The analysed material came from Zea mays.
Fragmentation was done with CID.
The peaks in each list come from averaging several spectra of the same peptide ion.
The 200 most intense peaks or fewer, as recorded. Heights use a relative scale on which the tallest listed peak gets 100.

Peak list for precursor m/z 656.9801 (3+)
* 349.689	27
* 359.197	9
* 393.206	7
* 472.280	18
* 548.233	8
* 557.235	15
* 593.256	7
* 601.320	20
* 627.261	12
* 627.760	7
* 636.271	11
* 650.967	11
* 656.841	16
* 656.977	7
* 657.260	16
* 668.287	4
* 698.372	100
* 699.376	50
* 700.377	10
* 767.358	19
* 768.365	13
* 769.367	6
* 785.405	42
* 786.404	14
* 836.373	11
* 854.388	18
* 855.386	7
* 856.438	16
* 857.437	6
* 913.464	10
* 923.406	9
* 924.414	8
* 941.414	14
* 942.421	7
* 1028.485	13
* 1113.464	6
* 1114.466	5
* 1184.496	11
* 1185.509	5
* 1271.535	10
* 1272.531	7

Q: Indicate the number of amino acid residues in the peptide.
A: 19 residues in total.

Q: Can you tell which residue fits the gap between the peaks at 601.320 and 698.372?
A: A difference of 97.052 is observed; it matches proline (P), residue mass 97.053.

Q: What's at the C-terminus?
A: That is arginine (R).

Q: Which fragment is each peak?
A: 359.197 is y3; 472.280 is y4; 601.320 is y5; 698.372 is y6; 349.689 is y6++; 785.405 is y7; 393.206 is y7++; 856.438 is y8; 913.464 is y9; 1028.485 is y10; 767.358 is b7; 854.388 is b8; 941.414 is b9; 1113.464 is b11; 557.235 is b11++; 1184.496 is b12; 1271.535 is b13; 636.271 is b13++; 593.256 is y12-NH3++; 836.373 is b8-H2O; 923.406 is b9-H2O; 548.233 is b11-H2O++; 627.261 is b13-H2O++; 650.967 is precursor-H2O+++; 656.977 is precursor+++; 627.760 is b13-H2O++ isotope; 699.376 is y6 isotope; 700.377 is y6 2nd isotope; 768.365 is b7 isotope; 769.367 is b7 2nd isotope; 786.404 is y7 isotope; 855.386 is b8 isotope; 857.437 is y8 isotope; 924.414 is b9-H2O isotope; 942.421 is b9 isotope; 1114.466 is b11 isotope; 1185.509 is b12 isotope; 1272.531 is b13 isotope

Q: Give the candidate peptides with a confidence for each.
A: VLSHSNESSN[Deamidated]GASPEISPR
ID confidence: 0.99

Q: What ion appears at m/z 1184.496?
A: Assignment for m/z 1184.496: b12, i.e. the first 12 residues (VLSHSNESSNGA), charge 1+.

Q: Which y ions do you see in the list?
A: y3, y4, y5, y6, y7, y8, y9 and y10.

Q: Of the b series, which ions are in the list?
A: b7, b8, b9, b11, b12 and b13.

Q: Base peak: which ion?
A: m/z 698.372: y6, the last 6 residues (PEISPR), charge 1+.